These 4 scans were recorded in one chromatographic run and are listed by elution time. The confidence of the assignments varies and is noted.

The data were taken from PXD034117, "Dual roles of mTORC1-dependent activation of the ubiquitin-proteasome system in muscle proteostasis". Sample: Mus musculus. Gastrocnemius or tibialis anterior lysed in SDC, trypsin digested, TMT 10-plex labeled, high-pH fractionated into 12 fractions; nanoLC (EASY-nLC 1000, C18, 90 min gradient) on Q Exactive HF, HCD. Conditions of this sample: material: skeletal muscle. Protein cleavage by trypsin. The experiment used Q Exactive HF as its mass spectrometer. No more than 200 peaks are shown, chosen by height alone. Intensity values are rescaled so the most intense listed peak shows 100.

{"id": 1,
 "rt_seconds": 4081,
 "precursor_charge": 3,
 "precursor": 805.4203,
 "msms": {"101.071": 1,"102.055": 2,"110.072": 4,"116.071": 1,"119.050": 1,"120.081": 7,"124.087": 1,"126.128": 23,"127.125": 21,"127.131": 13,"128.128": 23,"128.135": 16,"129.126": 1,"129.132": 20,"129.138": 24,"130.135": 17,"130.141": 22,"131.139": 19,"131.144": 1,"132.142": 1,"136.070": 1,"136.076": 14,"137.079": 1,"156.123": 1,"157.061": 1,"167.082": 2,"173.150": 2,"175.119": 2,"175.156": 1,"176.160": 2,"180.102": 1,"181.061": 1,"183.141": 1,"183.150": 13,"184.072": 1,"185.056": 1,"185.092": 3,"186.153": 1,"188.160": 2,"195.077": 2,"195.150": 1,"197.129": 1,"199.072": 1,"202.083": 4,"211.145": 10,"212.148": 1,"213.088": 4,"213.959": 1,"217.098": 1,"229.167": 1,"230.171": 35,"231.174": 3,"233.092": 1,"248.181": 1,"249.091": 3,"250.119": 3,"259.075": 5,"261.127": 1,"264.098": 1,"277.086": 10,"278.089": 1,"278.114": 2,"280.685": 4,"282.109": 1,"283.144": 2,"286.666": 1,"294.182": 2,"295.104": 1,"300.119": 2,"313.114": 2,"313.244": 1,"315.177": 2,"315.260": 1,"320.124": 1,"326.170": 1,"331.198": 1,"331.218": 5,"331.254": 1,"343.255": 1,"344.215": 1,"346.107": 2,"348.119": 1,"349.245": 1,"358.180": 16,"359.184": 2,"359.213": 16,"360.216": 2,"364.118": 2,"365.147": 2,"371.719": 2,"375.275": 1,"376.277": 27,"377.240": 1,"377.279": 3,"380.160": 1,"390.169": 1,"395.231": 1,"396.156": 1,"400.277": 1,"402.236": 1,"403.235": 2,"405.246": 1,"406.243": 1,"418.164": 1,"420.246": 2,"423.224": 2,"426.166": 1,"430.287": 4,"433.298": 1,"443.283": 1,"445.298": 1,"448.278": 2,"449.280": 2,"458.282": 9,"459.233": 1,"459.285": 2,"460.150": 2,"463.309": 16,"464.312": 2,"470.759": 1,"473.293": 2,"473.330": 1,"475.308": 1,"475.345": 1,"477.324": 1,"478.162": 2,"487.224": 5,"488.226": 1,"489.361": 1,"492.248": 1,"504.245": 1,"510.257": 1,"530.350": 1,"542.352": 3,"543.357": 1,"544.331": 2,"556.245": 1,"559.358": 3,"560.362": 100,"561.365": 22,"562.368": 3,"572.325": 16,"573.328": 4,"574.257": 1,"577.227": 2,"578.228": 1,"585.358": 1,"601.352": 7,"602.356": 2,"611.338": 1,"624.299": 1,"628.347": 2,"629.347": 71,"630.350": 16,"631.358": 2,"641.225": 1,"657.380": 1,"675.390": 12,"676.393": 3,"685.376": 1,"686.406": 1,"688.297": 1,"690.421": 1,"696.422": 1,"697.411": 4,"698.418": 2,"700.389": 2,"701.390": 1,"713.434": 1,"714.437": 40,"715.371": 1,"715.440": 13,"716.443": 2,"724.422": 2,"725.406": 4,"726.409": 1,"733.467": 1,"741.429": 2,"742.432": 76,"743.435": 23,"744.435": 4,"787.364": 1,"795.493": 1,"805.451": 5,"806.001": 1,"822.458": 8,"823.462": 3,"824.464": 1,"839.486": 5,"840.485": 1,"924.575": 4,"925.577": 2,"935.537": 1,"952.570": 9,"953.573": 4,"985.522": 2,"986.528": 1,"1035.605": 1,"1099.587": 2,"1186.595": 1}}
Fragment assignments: 376.28 y1; 463.31 y2; 560.36 y3; 280.69 y3++; 675.39 y4; 822.46 y5; 985.52 y6; 1186.60 y8; 359.21 b1; 458.28 b2; 572.33 b3; 629.35 b4; 742.43 b5; 839.49 b6; 952.57 b7; 445.30 y2-H2O; 542.35 y3-H2O; 657.38 y4-H2O; 611.34 b4-H2O; 724.42 b5-H2O; 725.41 b5-NH3; 935.54 b7-NH3; 1035.61 b8-CH4SO; 331.22 a1; 430.29 a2; 544.33 a3; 601.35 a4; 714.44 a5; 924.58 a7; 167.08 int(PS-H2O); 183.15 int(LP-CO); 184.07 int(SN-H2O); 185.09 int(PS); 202.08 int(SN); 211.15 int(LP); 213.09 int(DP); 249.09 int(M[Oxidation]E-CO); 250.12 int(NY-CO); 259.08 int(M[Oxidation]E-H2O); 261.13 int(IM[Oxidation]); 277.09 int(M[Oxidation]E); 278.11 int(NY); 282.11 int(DPS-H2O); 300.12 int(DPS); 346.11 int(M[Oxidation]ES-H2O); 358.18 int(PIM[Oxidation]); 364.12 int(M[Oxidation]ES); 365.15 int(SNY); 390.17 int(IM[Oxidation]E); 426.17 int(YFD); 478.16 int(M[Oxidation]ESN); 487.22 int(PIM[Oxidation]E); 574.26 int(PIM[Oxidation]ES); 688.30 int(PIM[Oxidation]ESN); 102.06 imm. E; 120.08 imm. F; 136.08 imm. Y; 230.17 tag ion; 126.13 tag reporter; 127.13 tag reporter; 127.13 tag reporter; 128.13 tag reporter; 128.14 tag reporter; 129.13 tag reporter; 129.13 tag reporter; 129.14 tag reporter; 130.14 tag reporter; 130.14 tag reporter; 131.14 tag reporter; 131.14 tag reporter; 132.14 tag reporter isotope; 137.08 imm. Y isotope; 212.15 int(LP) isotope; 231.17 tag ion isotope; 278.09 int(M[Oxidation]E) isotope; 359.18 int(PIM[Oxidation]) isotope; 360.22 b1 isotope; 377.28 y1 isotope; 459.29 b2 isotope; 464.31 y2 isotope; 488.23 int(PIM[Oxidation]E) isotope; 543.36 y3-H2O isotope; 561.37 y3 isotope; 562.37 y3 2nd isotope; 573.33 b3 isotope; 602.36 a4 isotope; 630.35 b4 isotope; 631.36 b4 2nd isotope; 676.39 y4 isotope; 715.44 a5 isotope; 716.44 a5 2nd isotope; 726.41 b5-NH3 isotope; 743.44 b5 isotope; 744.44 b5 2nd isotope; 823.46 y5 isotope; 824.46 y5 2nd isotope; 840.49 b6 isotope; 925.58 a7 isotope; 953.57 b7 isotope; 986.53 y6 isotope
Proposed peptide: [TMT6plex]-EVNGLPIM[Oxidation]ESNYFDPSK[TMT6plex] - almost certain
Modified residues: a TMT 6/10/11-plex tag on the N-terminus, oxidation on M8 and a TMT 6/10/11-plex tag on K17
Chemical formula: C102[13C]8H170N22[15N]2O34S
Matched intensity: 89%
Bonds covered: 14 of 16
Source protein: NADH dehydrogenase [ubiquinone] 1 beta subcomplex subunit 11, mitochondrial (Ndufb11, O09111)
Position in protein: 128-144
Precursor neutral mass: 2413.239 Da

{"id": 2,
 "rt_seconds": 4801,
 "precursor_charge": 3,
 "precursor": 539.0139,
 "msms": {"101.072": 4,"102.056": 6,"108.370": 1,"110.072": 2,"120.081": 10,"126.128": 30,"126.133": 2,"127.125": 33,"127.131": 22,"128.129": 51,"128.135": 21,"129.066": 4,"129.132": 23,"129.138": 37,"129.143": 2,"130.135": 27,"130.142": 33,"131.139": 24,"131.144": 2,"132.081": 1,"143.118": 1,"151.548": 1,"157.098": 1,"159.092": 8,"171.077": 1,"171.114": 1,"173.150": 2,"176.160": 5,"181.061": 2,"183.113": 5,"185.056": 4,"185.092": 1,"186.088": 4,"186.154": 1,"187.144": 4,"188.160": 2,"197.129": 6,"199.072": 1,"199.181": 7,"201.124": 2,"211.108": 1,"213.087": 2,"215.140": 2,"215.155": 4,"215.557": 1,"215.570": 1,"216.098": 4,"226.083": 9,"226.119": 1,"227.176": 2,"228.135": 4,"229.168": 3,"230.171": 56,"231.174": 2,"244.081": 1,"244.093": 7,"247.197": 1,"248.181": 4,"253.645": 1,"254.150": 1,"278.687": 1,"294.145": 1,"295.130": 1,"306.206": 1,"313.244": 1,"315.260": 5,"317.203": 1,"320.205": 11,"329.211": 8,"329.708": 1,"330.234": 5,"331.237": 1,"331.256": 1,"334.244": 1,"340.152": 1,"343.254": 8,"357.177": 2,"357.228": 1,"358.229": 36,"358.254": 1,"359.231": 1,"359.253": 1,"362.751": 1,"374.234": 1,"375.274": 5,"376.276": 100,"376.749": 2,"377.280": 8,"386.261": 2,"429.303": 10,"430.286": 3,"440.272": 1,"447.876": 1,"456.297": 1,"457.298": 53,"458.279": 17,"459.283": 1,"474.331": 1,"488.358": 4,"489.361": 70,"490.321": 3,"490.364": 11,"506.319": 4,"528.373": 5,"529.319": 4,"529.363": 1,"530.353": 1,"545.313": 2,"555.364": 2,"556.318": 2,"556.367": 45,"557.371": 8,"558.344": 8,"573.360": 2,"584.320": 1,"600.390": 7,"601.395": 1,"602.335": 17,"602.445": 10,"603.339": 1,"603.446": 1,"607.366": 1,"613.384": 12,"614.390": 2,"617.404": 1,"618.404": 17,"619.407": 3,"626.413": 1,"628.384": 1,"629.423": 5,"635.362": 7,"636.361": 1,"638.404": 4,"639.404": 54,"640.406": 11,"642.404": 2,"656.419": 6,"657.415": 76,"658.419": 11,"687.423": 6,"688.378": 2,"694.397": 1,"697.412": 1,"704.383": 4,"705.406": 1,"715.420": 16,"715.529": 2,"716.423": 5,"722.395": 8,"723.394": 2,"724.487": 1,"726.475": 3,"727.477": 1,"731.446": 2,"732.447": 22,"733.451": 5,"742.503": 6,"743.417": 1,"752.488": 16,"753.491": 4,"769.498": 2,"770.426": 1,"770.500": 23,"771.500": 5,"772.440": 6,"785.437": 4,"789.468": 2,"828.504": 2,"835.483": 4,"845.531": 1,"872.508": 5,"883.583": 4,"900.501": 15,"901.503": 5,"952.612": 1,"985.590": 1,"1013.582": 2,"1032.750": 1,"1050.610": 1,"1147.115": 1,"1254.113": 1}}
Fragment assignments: 376.28 y1; 489.36 y2; 618.40 y3; 732.45 y4; 845.53 y5; 358.23 b1; 457.30 b2; 556.37 b3; 657.42 b4; 770.50 b5; 883.58 b6; 359.25 y1-NH3; 600.39 y3-H2O; 715.42 y4-NH3; 828.50 y5-NH3; 440.27 b2-NH3; 639.40 b4-H2O; 752.49 b5-H2O; 330.23 a1; 429.30 a2; 528.37 a3; 629.42 a4; 742.50 a5; 183.11 int(VT-H2O); 187.14 int(TL-CO); 197.13 int(TL-H2O); 199.18 int(LL-CO); 201.12 int(VT); 215.14 int(TL); 216.10 int(NE-CO); 226.08 int(NE-H2O); 227.18 int(LL); 228.14 int(LN); 244.09 int(NE); 357.18 int(LNE); 101.07 imm. Q; 102.06 imm. E; 230.17 tag ion; 126.13 tag reporter; 126.13 tag reporter; 127.13 tag reporter; 127.13 tag reporter; 128.13 tag reporter; 128.14 tag reporter; 129.13 tag reporter; 129.14 tag reporter; 129.14 tag reporter; 130.14 tag reporter; 130.14 tag reporter; 131.14 tag reporter; 131.14 tag reporter; 231.17 tag ion isotope; 331.24 a1 isotope; 359.23 b1 isotope; 377.28 y1 isotope; 490.36 y2 isotope; 557.37 b3 isotope; 601.40 y3-H2O isotope; 619.41 y3 isotope; 640.41 b4-H2O isotope; 658.42 b4 isotope; 716.42 y4-NH3 isotope; 733.45 y4 isotope; 753.49 b5-H2O isotope; 771.50 b5 isotope
Proposed peptide: [TMT6plex]-QVVTLLNELK[TMT6plex] - almost certain
Modified residues: a TMT 6/10/11-plex tag on the N-terminus and a TMT 6/10/11-plex tag on K10
Chemical formula: C68[13C]8H133N15[15N]2O20
Matched intensity: 76%
Bonds covered: 9 of 9
Precursor neutral mass: 1614.020 Da

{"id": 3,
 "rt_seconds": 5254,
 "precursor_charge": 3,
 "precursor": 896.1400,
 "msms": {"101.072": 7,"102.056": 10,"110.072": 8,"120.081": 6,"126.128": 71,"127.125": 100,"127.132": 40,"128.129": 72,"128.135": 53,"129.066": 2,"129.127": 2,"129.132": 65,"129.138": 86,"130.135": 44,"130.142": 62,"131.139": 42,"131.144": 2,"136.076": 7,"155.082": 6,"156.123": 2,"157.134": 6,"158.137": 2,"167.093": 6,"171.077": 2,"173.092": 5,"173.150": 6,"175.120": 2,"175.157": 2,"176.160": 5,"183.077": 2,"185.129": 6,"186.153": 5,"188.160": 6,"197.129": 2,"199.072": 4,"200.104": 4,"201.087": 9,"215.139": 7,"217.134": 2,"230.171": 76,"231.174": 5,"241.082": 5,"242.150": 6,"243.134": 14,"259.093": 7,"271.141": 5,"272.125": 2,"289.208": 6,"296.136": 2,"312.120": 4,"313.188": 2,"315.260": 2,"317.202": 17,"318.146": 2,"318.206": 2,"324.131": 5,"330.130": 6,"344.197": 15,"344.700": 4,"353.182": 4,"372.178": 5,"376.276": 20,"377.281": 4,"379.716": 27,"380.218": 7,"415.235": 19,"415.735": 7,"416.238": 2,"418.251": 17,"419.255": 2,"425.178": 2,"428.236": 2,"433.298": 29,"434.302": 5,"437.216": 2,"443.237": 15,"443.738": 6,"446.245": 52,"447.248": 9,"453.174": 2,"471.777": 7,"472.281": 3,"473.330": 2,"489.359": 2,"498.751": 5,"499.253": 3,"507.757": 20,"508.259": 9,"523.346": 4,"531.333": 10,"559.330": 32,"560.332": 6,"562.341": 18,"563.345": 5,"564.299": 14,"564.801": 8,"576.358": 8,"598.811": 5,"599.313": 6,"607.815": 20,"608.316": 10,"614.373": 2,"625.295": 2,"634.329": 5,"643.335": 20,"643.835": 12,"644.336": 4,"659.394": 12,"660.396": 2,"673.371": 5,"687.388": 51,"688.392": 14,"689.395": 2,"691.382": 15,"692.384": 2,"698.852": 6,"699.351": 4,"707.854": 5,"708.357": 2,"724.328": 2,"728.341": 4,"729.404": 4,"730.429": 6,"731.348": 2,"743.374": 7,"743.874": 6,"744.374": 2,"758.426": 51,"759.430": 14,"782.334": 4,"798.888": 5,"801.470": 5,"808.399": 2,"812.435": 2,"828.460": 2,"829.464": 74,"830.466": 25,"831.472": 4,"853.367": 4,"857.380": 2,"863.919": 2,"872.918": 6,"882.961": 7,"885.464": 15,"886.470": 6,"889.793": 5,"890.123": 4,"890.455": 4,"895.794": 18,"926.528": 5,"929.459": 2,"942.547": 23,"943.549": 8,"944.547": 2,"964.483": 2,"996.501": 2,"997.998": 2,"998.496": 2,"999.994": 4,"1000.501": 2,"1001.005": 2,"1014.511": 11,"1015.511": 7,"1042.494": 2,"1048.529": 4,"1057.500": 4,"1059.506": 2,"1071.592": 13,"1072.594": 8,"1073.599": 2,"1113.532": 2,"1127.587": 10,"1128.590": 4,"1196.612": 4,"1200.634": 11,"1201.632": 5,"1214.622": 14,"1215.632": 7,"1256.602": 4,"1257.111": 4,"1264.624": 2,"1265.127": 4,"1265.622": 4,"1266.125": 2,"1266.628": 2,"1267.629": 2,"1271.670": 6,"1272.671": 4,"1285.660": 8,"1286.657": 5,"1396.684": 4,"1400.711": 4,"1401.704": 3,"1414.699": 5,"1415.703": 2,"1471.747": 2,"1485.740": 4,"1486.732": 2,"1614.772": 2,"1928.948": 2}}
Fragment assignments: 175.12 y1; 872.92 y15++; 929.46 y16++; 317.20 b1; 446.25 b2; 559.33 b3; 673.37 b4; 829.46 b5; 415.24 b5++; 942.55 b6; 471.78 b6++; 964.48 b14++; 863.92 y15-H2O++; 428.24 b2-H2O; 812.44 b5-NH3; 289.21 a1; 418.25 a2; 531.33 a3; 801.47 a5; 102.06 imm. E; 126.13 tag reporter; 127.13 tag reporter; 127.13 tag reporter; 128.13 tag reporter; 128.14 tag reporter; 129.13 tag reporter; 129.13 tag reporter; 129.14 tag reporter; 130.14 tag reporter; 130.14 tag reporter; 131.14 tag reporter; 131.14 tag reporter; 318.21 b1 isotope; 415.74 b5++ isotope; 416.24 b5++ 2nd isotope; 419.26 a2 isotope; 447.25 b2 isotope; 472.28 b6++ isotope; 560.33 b3 isotope; 830.47 b5 isotope; 831.47 b5 2nd isotope; 943.55 b6 isotope; 944.55 b6 2nd isotope
Proposed peptide: [TMT6plex]-SELNRLQQEETQLEQSIQAGR - more likely than not
Precursor neutral mass: 2685.398 Da

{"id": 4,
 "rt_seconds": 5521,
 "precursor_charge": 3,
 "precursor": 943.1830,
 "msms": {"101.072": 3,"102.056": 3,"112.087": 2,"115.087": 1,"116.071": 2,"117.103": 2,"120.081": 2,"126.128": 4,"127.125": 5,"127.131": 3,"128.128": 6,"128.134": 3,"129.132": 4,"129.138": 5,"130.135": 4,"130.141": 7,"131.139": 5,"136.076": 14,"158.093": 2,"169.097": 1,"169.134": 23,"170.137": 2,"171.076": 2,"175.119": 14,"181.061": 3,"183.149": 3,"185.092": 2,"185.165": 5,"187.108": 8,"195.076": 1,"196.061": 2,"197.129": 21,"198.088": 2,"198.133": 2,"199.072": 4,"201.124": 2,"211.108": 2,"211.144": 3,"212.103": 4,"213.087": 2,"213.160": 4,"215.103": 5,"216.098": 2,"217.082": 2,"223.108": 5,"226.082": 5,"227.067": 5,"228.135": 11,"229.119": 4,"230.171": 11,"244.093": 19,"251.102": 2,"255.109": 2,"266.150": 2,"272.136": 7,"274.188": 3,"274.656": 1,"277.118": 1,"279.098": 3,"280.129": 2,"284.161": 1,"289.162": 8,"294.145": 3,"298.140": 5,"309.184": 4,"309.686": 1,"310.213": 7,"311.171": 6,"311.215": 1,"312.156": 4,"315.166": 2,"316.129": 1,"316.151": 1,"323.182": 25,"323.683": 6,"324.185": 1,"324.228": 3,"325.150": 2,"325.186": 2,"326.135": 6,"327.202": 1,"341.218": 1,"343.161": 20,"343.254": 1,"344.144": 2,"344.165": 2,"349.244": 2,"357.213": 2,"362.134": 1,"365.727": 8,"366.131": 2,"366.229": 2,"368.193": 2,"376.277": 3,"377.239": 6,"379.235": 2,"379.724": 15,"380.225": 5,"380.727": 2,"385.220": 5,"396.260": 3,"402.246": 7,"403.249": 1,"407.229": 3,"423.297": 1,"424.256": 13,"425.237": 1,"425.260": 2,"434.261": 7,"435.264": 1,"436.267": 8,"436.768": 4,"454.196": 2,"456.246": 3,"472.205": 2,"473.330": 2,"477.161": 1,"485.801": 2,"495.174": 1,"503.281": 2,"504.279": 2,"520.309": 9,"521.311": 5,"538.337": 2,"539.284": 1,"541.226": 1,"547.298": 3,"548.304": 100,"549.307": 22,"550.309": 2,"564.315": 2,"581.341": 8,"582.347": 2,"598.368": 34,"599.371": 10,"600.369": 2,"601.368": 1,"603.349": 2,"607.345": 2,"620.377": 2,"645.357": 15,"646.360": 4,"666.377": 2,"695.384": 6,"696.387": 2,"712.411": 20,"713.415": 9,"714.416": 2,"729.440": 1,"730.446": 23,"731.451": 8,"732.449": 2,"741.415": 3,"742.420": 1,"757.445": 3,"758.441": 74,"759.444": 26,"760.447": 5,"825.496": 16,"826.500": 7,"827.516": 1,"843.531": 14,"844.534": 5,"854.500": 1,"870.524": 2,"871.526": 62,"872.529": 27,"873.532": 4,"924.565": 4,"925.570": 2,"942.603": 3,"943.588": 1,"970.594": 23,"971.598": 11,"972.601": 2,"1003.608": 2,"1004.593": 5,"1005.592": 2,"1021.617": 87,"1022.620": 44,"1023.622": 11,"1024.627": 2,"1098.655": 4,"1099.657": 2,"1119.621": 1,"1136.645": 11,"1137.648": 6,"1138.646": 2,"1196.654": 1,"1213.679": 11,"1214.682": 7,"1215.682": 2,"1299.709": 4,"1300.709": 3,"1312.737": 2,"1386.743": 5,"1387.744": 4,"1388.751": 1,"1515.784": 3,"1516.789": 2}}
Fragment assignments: 175.12 y1; 289.16 y2; 402.25 y3; 598.37 y5; 712.41 y6; 825.50 y7; 924.57 y8; 1021.62 y9; 1136.65 y10; 1299.71 y11; 1386.74 y12; 1515.78 y13; 377.24 b1; 434.26 b2; 548.30 b3; 645.36 b4; 758.44 b5; 871.53 b6; 970.59 b7; 1098.66 b8; 1213.68 b9; 1312.74 b10; 158.09 y1-NH3; 272.14 y2-NH3; 385.22 y3-NH3; 581.34 y5-NH3; 695.38 y6-NH3; 1004.59 y9-NH3; 1119.62 y10-NH3; 741.42 b5-NH3; 854.50 b6-NH3; 1196.65 b9-NH3; 349.24 a1; 520.31 a3; 730.45 a5; 843.53 a6; 942.60 a7; 169.13 int(PV-CO); 183.15 int(PL-CO); 185.09 int(DP-CO); 185.17 int(LV-CO); 187.11 int(DV-CO); 197.13 int(PV); 199.07 int(ES-H2O); 201.12 int(VE-CO); 211.11 int(VE-H2O); 211.14 int(PL); 212.10 int(NP); 213.09 int(DP); 213.16 int(LV); 215.10 int(DV); 216.10 int(QD-CO); 217.08 int(ES); 223.11 int(SY-CO); 228.14 int(VQ); 229.12 int(VE); 244.09 int(QD); 251.10 int(SY); 279.10 int(YD); 298.14 int(VES-H2O); 310.21 int(PVL); 311.17 int(NPV); 312.16 int(DPV); 316.15 int(VES); 324.23 int(PLL); 325.19 int(NPL); 326.14 int(DVE-H2O); 327.20 int(VLN); 341.22 int(LVQ); 343.16 int(VQD); 344.14 int(DVE); 366.13 int(SYD); 423.30 int(PLLV); 424.26 int(PVLN); 456.25 int(LVQD); 472.21 int(QDVE); 495.17 int(ESYD); 521.31 int(PVLNP); 620.38 int(PVLNPV); 101.07 imm. Q; 102.06 imm. E; 112.09 imm. R-NH3; 120.08 imm. F; 136.08 imm. Y; 230.17 tag ion; 126.13 tag reporter; 127.13 tag reporter; 127.13 tag reporter; 128.13 tag reporter; 128.13 tag reporter; 129.13 tag reporter; 129.14 tag reporter; 130.14 tag reporter; 130.14 tag reporter; 131.14 tag reporter; 170.14 int(PV-CO) isotope; 198.13 int(PV) isotope; 311.22 int(PVL) isotope; 344.17 int(VQD) isotope; 403.25 y3 isotope; 425.26 int(PVLN) isotope; 435.26 b2 isotope; 549.31 b3 isotope; 550.31 b3 2nd isotope; 582.35 y5-NH3 isotope; 599.37 y5 isotope; 600.37 y5 2nd isotope; 601.37 y5 3rd isotope; 646.36 b4 isotope; 696.39 y6-NH3 isotope; 713.42 y6 isotope; 714.42 y6 2nd isotope; 731.45 a5 isotope; 732.45 a5 2nd isotope; 742.42 b5-NH3 isotope; 759.44 b5 isotope; 760.45 b5 2nd isotope; 826.50 y7 isotope; 844.53 a6 isotope; 872.53 b6 isotope; 873.53 b6 2nd isotope; 925.57 y8 isotope; 971.60 b7 isotope; 972.60 b7 2nd isotope; 1005.59 y9-NH3 isotope; 1022.62 y9 isotope; 1023.62 y9 2nd isotope; 1024.63 y9 3rd isotope; 1099.66 b8 isotope; 1137.65 y10 isotope; 1138.65 y10 2nd isotope; 1214.68 b9 isotope; 1215.68 b9 2nd isotope; 1300.71 y11 isotope; 1387.74 y12 isotope; 1388.75 y12 2nd isotope; 1516.79 y13 isotope
Proposed peptide: [TMT6plex]-FGNPLLVQDVESYDPVLNPVLNR - almost certain
Modified residues: a TMT 6/10/11-plex tag on the N-terminus
Chemical formula: C126[13C]4H204N31[15N]O38
Matched intensity: 86%
Bonds covered: 21 of 22
Source protein: Cytoplasmic dynein 1 heavy chain 1 (Dync1h1, Q9JHU4)
Position in protein: 3627-3649
Precursor neutral mass: 2826.527 Da